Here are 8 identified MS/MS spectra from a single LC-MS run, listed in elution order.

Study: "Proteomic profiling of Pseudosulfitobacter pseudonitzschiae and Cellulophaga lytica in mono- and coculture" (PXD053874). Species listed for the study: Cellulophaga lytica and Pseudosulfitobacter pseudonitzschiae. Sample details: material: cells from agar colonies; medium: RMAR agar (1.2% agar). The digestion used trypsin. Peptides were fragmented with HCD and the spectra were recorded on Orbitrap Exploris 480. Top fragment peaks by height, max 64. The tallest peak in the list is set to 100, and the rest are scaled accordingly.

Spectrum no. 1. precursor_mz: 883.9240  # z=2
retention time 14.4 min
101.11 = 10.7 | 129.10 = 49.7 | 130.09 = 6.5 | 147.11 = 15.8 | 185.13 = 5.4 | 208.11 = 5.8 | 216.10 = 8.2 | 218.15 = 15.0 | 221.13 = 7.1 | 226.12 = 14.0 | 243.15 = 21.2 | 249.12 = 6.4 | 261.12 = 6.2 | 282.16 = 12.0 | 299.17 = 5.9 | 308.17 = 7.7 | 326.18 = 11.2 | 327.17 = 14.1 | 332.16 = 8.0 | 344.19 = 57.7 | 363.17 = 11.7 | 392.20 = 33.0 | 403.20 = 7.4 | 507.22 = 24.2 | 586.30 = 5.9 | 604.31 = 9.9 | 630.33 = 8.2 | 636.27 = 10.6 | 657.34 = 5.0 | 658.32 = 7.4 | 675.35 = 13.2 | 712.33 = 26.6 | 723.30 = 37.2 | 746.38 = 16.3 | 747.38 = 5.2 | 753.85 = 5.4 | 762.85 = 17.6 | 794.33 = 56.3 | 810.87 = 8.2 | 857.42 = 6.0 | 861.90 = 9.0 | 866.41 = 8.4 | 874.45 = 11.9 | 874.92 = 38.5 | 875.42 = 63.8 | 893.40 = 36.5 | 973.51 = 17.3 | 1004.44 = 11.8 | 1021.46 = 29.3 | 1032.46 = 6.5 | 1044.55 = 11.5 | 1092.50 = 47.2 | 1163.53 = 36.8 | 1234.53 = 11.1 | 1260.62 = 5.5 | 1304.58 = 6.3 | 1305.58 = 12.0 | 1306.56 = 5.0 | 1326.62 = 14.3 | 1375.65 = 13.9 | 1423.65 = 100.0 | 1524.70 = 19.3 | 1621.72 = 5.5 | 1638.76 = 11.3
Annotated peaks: 1423.65 is y13+ | 875.42 is precursor-NH3++ | 344.19 is b3+ | 794.33 is y7+ | 129.10 is y1-H2O+ | 1092.50 is y10+ | 874.92 is precursor-H2O++ | 723.30 is y6+ | 1163.53 is y11+ | 893.40 is y8+ | 392.20 is y3+ | 1021.46 is y9+ | 712.33 is y13++ | 507.22 is y4+ | 243.15 is b2+ | 1524.70 is y14+ | 762.85 is y14++ | 973.51 is b9+ | 746.38 is b7+ | 147.11 is y1+ | 218.15 is y2+ | 1326.62 is y12+ | 327.17 is b3-NH3+ | 226.12 is b2-NH3+ | 1375.65 is b13+ | 675.35 is b6+ | 874.45 is b8+ | 1004.44 is y9-NH3+ | 1044.55 is b10+ | 1638.76 is y15+ | 326.18 is b3-H2O+ | 101.11 is a1+ | 636.27 is y5+ | 604.31 is b5+ | 216.10 is internal NT | 810.87 is b15++ | 630.33 is internal PYAAQV | 332.16 is internal PYA | 403.20 is internal PYAA | 658.32 is b6-NH3+ | 130.09 is y1-NH3+ | 261.12 is internal PY | 857.42 is b8-NH3+ | 586.30 is b5-H2O+ | 299.17 is internal AQV | 1621.72 is y15-NH3+ | 1260.62 is b12+ | 753.85 is y14-H2O++ | 657.34 is b6-H2O+
Candidates, best first:
  KNTPYAAQVASEDC[+71.0371]AK 90%
Protein: Small ribosomal subunit protein uS11 (rpsK, F0RF16); Observed mass: 1765.833 Da

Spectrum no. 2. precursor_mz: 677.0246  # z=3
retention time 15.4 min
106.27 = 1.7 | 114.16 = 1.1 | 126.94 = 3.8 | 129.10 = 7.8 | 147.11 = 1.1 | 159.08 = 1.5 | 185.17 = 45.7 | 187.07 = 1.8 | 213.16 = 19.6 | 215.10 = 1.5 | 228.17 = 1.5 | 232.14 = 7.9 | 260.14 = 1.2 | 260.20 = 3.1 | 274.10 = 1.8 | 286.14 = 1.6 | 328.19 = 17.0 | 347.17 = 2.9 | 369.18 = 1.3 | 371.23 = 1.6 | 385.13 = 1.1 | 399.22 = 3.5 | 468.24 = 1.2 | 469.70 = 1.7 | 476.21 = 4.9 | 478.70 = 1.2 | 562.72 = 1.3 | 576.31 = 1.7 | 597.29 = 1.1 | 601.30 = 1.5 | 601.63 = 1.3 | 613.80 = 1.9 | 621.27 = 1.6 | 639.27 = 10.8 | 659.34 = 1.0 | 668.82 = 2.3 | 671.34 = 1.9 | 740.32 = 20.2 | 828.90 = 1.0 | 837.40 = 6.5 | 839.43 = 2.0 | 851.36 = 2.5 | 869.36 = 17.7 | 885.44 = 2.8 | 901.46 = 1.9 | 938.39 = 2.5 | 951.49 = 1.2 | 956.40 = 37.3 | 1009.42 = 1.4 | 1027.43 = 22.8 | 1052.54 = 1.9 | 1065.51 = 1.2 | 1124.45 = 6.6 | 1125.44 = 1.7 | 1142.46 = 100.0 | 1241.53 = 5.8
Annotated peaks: 328.19 is b6++ | 129.10 is y1-H2O+ | 837.40 is y14++ | 260.20 is y2+ | 885.44 is b15++ | 901.46 is y15++ | 671.34 is precursor-NH3+++ | 601.30 is y15+++ | 228.17 is b2+ | 147.11 is y1+ | 828.90 is y14-NH3++
Candidates, best first:
  KVKPSDKGFNHIC[+71.0371]EDLK 90%
Protein: L-threonine 3-dehydrogenase (Celly_0408, F0RIB7); Observed mass: 2028.052 Da

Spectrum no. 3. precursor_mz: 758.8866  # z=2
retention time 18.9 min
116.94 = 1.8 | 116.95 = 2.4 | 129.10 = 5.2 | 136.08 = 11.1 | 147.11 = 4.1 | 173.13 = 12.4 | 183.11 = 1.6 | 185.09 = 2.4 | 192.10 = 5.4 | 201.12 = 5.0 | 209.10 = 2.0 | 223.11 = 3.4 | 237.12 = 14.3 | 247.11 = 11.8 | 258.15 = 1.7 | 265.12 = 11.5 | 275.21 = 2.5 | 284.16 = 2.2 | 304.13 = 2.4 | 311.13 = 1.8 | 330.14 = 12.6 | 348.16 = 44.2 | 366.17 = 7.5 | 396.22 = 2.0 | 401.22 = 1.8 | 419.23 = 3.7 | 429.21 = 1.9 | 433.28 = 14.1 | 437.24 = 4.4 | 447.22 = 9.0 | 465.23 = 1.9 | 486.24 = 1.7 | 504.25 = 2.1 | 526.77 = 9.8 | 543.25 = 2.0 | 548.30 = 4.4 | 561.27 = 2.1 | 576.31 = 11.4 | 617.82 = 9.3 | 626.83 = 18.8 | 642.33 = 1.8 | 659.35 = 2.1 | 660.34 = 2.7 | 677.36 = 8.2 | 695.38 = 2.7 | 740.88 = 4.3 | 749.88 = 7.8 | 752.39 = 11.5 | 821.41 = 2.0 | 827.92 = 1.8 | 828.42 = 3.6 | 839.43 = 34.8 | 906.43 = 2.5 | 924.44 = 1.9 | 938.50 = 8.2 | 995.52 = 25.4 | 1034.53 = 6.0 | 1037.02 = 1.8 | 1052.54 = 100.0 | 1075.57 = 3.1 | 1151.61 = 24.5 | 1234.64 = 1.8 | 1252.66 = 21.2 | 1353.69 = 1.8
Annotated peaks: 1052.54 is y11+ | 348.16 is b3-H2O+ | 839.43 is y8+ | 995.52 is y10+ | 1151.61 is y12+ | 1252.66 is y13+ | 626.83 is y13++ | 237.12 is a2+ | 433.28 is y4+ | 173.13 is internal TV-CO | 247.11 is b2-H2O+ | 752.39 is y7+ | 265.12 is b2+ | 576.31 is y12++ | 136.08 is immonium Y | 526.77 is y11++ | 617.82 is y13-H2O++ | 447.22 is b4-H2O+ | 677.36 is y14++ | 938.50 is y9+ | 749.88 is precursor-H2O++ | 366.17 is b3+ | 1034.53 is y11-H2O+ | 129.10 is y1-H2O+ | 201.12 is internal TV | 437.24 is a4+ | 548.30 is y5+ | 147.11 is y1+ | 695.38 is y6+ | 660.34 is b7-H2O+ | 275.21 is y2+ | 561.27 is b6-H2O+ | 504.25 is b5-H2O+ | 821.41 is y8-H2O+ | 465.23 is b4+ | 1234.64 is y13-H2O+ | 1353.69 is y14+ | 258.15 is internal TVG | 183.11 is internal TV-H2O
Candidates, best first:
  YTTVGGVSGFDGTKK 99%
Chemical formula: C67H105N17O23; Mass error: +1.1 ppm; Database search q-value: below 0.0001; Protein: Ferredoxin--NADP reductase (Celly_0879, F0RD24); Observed mass: 1515.759 Da

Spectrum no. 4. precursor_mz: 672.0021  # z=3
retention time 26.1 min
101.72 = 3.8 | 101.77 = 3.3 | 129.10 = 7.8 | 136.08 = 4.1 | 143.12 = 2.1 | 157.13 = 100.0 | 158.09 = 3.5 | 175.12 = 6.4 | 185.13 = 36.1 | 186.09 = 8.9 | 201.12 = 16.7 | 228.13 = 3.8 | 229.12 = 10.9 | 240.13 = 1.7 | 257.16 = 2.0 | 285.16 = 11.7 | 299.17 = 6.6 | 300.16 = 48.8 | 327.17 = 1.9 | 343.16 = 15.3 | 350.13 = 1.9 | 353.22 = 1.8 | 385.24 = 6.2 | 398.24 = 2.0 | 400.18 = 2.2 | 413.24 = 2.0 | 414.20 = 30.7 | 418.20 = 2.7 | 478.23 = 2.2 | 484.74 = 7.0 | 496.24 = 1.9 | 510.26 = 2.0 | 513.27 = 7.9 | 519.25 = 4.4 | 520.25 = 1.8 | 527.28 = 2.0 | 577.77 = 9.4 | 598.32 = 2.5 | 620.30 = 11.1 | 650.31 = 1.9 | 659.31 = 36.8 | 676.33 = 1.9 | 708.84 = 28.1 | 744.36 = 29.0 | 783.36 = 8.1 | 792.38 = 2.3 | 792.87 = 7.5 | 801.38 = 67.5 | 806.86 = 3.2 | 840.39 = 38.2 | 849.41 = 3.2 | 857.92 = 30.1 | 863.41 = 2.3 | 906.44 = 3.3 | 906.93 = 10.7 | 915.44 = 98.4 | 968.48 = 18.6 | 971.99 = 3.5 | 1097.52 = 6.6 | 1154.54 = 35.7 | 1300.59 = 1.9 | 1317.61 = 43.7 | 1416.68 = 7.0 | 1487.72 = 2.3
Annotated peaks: 157.13 is a2+ | 915.44 is y16++ | 801.38 is y14++ | 300.16 is b3+ | 1317.61 is y11+ | 840.39 is y7+ | 659.31 is y11++ | 185.13 is b2+ | 1154.54 is y10+ | 414.20 is internal DINA | 857.92 is y15++ | 744.36 is y13++ | 708.84 is y12++ | 968.48 is y8+ | 201.12 is internal LD-CO | 343.16 is internal DIN | 285.16 is internal NAV | 620.30 is y5+ | 229.12 is internal LD | 906.93 is y16-NH3++ | 577.77 is y10++ | 186.09 is internal NA | 783.36 is y6+ | 792.87 is y14-NH3++ | 1416.68 is y12+ | 484.74 is y8++ | 1097.52 is y9+ | 299.17 is internal INA | 175.12 is y1+ | 385.24 is a4+ | 519.25 is y4+ | 136.08 is immonium Y | 228.13 is internal IN | 158.09 is y1-NH3+ | 971.99 is y17++ | 906.44 is y16-H2O++ | 849.41 is y15-NH3++ | 418.20 is y3+ | 598.32 is b6+ | 792.38 is y14-H2O++ | 1487.72 is y13+ | 478.23 is internal YGEK | 413.24 is b4+ | 398.24 is internal INAV | 510.26 is b5-NH3+ | 527.28 is b5+ | 350.13 is internal YGE | 650.31 is y11-H2O++ | 1300.59 is y11-NH3+
Candidates, best first:
  ALDINAVYGEKGYTTNER 99%
Chemical formula: C87H136N24O31; Mass error: +2.1 ppm; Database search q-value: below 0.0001; Protein: Beta-Ala-His dipeptidase (Celly_1612, F0RA92); Observed mass: 2012.984 Da

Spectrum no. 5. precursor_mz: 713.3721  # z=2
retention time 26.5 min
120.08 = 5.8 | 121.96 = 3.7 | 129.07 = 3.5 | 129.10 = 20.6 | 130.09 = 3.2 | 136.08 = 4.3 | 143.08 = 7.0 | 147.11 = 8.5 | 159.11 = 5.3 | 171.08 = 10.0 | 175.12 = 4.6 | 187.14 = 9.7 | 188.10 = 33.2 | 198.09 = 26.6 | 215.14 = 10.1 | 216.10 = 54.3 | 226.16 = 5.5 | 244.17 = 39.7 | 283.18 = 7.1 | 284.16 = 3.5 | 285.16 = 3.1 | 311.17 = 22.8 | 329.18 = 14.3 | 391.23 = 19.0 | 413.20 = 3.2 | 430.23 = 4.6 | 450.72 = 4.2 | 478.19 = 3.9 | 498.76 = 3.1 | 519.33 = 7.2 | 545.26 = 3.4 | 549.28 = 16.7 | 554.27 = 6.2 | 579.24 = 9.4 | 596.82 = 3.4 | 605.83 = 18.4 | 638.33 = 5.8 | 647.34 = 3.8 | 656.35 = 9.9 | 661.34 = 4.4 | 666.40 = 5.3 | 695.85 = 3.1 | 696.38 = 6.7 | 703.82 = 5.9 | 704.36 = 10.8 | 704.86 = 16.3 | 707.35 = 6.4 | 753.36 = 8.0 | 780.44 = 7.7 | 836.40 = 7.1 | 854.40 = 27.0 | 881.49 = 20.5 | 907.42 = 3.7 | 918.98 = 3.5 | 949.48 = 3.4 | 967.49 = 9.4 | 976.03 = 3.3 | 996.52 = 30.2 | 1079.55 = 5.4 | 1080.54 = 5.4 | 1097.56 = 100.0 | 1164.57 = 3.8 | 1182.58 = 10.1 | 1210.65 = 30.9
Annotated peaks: 1097.56 is y9+ | 216.10 is b2+ | 244.17 is y2+ | 188.10 is a2+ | 1210.65 is y10+ | 996.52 is y8+ | 198.09 is b2-H2O+ | 311.17 is b3-H2O+ | 129.10 is y1-H2O+ | 881.49 is y7+ | 391.23 is y3+ | 605.83 is y10++ | 549.28 is y9++ | 704.86 is precursor-NH3++ | 329.18 is b3+ | 704.36 is precursor-H2O++ | 215.14 is internal TI | 1182.58 is b10+ | 656.35 is y11++ | 187.14 is internal TI-CO | 147.11 is y1+ | 780.44 is y6+ | 519.33 is y4+ | 120.08 is immonium F | 226.16 is y2-H2O+ | 1080.54 is y9-NH3+ | 1079.55 is y9-H2O+ | 666.40 is y5+ | 430.23 is b4+ | 478.19 is internal DTNF | 1164.57 is b10-H2O+ | 647.34 is y11-H2O++ | 907.42 is b8+ | 545.26 is b5+ | 596.82 is y10-H2O++ | 130.09 is y1-NH3+ | 413.20 is b4-NH3+ | 498.76 is y8++
Candidates, best first:
  NTITDTNFKFPK 99%
Chemical formula: C65H100N16O20; Mass error: -0.2 ppm; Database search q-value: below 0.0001; Protein: Phosphoribosylaminoimidazole-succinocarboxamide synthase (purC, F0REJ8); Observed mass: 1424.730 Da

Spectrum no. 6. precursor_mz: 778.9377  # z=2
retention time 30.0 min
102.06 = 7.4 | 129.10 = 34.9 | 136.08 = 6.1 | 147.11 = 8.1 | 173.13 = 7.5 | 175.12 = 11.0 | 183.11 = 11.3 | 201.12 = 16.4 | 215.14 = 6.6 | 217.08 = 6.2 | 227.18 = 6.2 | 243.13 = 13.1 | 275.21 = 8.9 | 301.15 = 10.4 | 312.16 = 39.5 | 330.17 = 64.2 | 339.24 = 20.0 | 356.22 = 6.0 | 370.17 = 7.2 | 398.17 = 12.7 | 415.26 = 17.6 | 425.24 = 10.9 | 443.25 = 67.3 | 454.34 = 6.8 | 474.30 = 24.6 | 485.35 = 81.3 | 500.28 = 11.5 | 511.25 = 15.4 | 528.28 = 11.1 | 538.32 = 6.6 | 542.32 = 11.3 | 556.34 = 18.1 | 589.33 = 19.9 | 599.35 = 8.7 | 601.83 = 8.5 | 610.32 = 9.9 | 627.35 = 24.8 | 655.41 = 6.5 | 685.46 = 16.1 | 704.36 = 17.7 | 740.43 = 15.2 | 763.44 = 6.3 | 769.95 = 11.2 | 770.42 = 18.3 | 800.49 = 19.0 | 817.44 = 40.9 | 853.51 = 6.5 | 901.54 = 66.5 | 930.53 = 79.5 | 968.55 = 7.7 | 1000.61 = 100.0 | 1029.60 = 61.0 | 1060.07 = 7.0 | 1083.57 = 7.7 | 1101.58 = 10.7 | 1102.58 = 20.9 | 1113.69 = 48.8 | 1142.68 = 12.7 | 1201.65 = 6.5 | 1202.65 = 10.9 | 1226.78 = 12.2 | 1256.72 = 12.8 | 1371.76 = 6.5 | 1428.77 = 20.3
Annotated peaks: 930.53 is y8+ | 1029.60 is y9+ | 817.44 is y7+ | 627.35 is b6+ | 474.30 is y4+ | 1428.77 is y13+ | 589.33 is y5+ | 770.42 is precursor-NH3++ | 704.36 is y6+ | 740.43 is b7+ | 1256.72 is y11+ | 398.17 is b4-NH3+ | 1142.68 is y10+ | 500.28 is a5+ | 528.28 is b5+ | 175.12 is y1+ | 301.15 is b3+ | 610.32 is b6-NH3+ | 599.35 is a6+ | 1083.57 is b10+ | 968.55 is b9+ | 1371.76 is y12+ | 853.51 is b8+
Candidates, best first:
  KGDNLVIIDDSIVR 99%
Chemical formula: C67H117N19O23; Mass error: +2.5 ppm; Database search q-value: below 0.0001; Protein: Amidophosphoribosyltransferase (Celly_1248, F0RGP7); Observed mass: 1555.861 Da
Probably co-isolated: LSELIVTDSIPLKK (2+, m/z 778.47): 147.11 is y1+ | 201.12 is b2+ | 275.21 is y2+ | 330.17 is b3+ | 443.25 is b4+ | 485.35 is y4+ | 556.34 is b5+ | 655.41 is b6+ | 685.46 is y6+ | 800.49 is y7+ | 901.54 is y8+ | 1000.61 is y9+ | 1113.69 is y10+ | 1226.78 is y11+

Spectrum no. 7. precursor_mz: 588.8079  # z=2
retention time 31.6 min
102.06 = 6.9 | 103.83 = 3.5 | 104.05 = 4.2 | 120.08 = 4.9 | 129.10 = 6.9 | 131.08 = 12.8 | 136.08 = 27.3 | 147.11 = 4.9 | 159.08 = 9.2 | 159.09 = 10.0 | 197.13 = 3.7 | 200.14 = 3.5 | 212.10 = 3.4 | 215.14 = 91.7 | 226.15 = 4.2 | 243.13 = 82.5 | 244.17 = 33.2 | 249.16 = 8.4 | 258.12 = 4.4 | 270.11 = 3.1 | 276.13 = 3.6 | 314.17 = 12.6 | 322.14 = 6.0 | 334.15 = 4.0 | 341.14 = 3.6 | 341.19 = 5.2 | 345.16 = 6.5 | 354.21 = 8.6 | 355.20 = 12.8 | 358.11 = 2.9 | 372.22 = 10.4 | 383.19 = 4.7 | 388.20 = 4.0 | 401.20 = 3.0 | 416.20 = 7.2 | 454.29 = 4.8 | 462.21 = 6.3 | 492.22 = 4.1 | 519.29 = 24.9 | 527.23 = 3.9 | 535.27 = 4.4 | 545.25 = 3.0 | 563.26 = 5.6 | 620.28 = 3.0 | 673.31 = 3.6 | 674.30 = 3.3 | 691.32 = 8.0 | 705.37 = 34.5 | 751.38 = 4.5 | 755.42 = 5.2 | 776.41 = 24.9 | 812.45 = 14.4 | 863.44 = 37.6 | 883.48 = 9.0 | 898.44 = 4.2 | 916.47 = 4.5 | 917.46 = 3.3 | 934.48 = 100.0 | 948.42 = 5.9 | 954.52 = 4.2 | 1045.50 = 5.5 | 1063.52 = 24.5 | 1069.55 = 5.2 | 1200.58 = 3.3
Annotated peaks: 934.48 is y8+ | 215.14 is a2+ | 243.13 is b2+ | 863.44 is y7+ | 705.37 is y5+ | 244.17 is y2+ | 519.29 is y4+ | 776.41 is y6+ | 1063.52 is y9+ | 355.20 is y3-NH3+ | 314.17 is b3+ | 372.22 is y3+ | 159.09 is immonium W | 354.21 is y3-H2O+ | 416.20 is internal ASAW | 102.06 is immonium E | 129.10 is y1-H2O+ | 345.16 is internal SAW | 462.21 is internal WFQ | 1045.50 is y9-H2O+ | 120.08 is immonium F | 147.11 is y1+ | 383.19 is b4-H2O+ | 916.47 is y8-H2O+ | 258.12 is internal AW | 226.15 is y2-H2O+ | 492.22 is internal SAWF | 334.15 is internal WF | 276.13 is internal FQ | 917.46 is y8-NH3+ | 401.20 is b4+
Candidates, best first:
  LEASAWFQPK 99%
Chemical formula: C56H81N13O15; Mass error: +3.2 ppm; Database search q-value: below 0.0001; Protein: Band 7 protein (Celly_2960, F0RCP5); Observed mass: 1175.601 Da
Probably co-isolated: SAYIEMDAAGGMIIGHK (3+, m/z 588.62): 159.08 is b2+ | 322.14 is b3+ | 341.19 is y3+ | 755.42 is y7+ | 812.45 is y8+ | 883.48 is y9+ | 954.52 is y10+ | 1069.55 is y11+ | 1200.58 is y12+

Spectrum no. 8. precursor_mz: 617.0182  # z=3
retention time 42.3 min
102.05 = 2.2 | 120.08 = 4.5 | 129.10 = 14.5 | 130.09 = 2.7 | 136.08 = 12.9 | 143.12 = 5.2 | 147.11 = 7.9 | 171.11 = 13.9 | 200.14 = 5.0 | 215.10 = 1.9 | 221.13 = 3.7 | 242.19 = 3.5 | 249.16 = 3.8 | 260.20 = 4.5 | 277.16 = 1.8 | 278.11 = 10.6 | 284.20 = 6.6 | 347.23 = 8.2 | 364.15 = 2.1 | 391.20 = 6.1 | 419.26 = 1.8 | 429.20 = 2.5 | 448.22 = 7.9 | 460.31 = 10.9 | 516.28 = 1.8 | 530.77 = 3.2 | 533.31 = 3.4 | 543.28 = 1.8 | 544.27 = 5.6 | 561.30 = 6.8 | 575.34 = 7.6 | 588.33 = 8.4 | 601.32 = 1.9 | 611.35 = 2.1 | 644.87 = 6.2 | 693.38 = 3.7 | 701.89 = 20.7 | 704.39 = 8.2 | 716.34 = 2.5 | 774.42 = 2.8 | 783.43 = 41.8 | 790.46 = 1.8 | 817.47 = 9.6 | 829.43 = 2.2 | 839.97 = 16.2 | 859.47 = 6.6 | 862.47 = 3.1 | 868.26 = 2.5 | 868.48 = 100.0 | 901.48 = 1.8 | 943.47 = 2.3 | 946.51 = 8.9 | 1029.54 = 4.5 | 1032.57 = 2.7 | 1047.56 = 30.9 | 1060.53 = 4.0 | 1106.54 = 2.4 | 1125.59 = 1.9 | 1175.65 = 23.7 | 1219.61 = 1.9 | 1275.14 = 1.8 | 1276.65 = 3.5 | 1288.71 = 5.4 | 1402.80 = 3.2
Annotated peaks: 868.48 is y15++ | 783.43 is y13++ | 1047.56 is y9+ | 1175.65 is y10+ | 701.89 is y12++ | 839.97 is y14++ | 129.10 is y1-H2O+ | 171.11 is b2+ | 136.08 is immonium Y | 460.31 is y4+ | 278.11 is internal YN | 817.47 is y7+ | 946.51 is y8+ | 588.33 is y10++ | 347.23 is y3+ | 704.39 is y6+ | 147.11 is y1+ | 448.22 is internal GLYN | 575.34 is y5+ | 561.30 is b5+ | 284.20 is b3+ | 859.47 is y15-H2O++ | 644.87 is y11++ | 391.20 is internal LYN | 544.27 is b5-NH3+ | 143.12 is a2+ | 260.20 is y2+ | 1029.54 is y9-H2O+ | 249.16 is internal LY-CO | 693.38 is y12-NH3++ | 242.19 is y2-H2O+ | 533.31 is a5+ | 774.42 is y13-H2O++ | 1032.57 is b9+ | 130.09 is y1-NH3+ | 102.05 is immonium E | 277.16 is internal LY
Candidates, best first:
  IGLYNIKTELEDLSLK 99%
Chemical formula: C84H141N19O27; Mass error: +4.5 ppm; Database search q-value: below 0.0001; Protein: (P)ppGpp synthetase I, SpoT/RelA (Celly_0277, F0RH74); Observed mass: 1848.033 Da